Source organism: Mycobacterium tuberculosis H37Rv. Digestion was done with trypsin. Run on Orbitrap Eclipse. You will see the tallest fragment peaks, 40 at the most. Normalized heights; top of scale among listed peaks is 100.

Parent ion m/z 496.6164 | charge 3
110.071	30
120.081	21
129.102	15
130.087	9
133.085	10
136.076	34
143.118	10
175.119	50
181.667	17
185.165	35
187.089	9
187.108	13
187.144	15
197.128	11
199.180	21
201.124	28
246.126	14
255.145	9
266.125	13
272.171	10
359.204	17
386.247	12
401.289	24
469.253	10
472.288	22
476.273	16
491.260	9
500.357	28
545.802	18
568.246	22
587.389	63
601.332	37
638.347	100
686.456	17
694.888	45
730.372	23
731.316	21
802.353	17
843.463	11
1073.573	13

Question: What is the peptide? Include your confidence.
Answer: {"VLGQGFDRDVLLR": "almost certain, 99%"}

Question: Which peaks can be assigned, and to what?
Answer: 638.35 = y11++, 175.12 = y1, 694.89 = y12++, 185.17 = a2, 500.36 = y4, 401.29 = y3, 120.08 = Imm-F, 545.80 = y9++, 1073.57 = y9-NH3, 386.25 = y6++
Likely also present: LLGVTC(+57.02)LEELSPR (3+), giving 272.17 = y2, 359.20 = y3, 472.29 = y4, 601.33 = y5, 730.37 = y6, 843.46 = y7